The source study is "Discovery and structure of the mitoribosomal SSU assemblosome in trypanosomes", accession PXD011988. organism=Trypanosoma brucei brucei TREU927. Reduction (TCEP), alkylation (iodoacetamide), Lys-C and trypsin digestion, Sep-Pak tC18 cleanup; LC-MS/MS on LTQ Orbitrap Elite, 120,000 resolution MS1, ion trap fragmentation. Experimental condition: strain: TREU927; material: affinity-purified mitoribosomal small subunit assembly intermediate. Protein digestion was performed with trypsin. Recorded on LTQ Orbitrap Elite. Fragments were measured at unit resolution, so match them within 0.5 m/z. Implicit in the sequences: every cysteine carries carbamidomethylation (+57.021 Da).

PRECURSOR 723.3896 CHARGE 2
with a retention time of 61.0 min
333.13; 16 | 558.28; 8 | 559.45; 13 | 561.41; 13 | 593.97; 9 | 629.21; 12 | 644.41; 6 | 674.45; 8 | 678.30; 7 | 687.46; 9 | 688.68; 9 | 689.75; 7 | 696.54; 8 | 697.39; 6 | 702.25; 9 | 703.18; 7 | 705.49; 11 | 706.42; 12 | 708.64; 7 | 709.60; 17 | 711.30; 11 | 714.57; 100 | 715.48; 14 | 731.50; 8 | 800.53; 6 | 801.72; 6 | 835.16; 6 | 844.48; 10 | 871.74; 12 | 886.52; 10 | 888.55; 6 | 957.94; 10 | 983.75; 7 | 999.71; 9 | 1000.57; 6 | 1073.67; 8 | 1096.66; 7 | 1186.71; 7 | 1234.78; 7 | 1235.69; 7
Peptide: QMLSDALQLIGEK (prob. 99%)
Modifications: none; Calculated mass: 1444.7596 Da; Share of listed intensity explained: 45%; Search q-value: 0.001; From protein: Uncharacterized protein (Tb09.160.5110, Q38EP0); Residues: 178-190; Species: Trypanosoma brucei
Ion assignments:
y3: 333.13
y5: 559.45
y6: 687.46
y7: 800.53
y8: 871.74
y10: 1073.67
y11: 1186.71
y11++: 593.97
b9: 1000.57
b5-NH3: 558.28
b10-NH3: 1096.66
precursor-H2O++: 714.57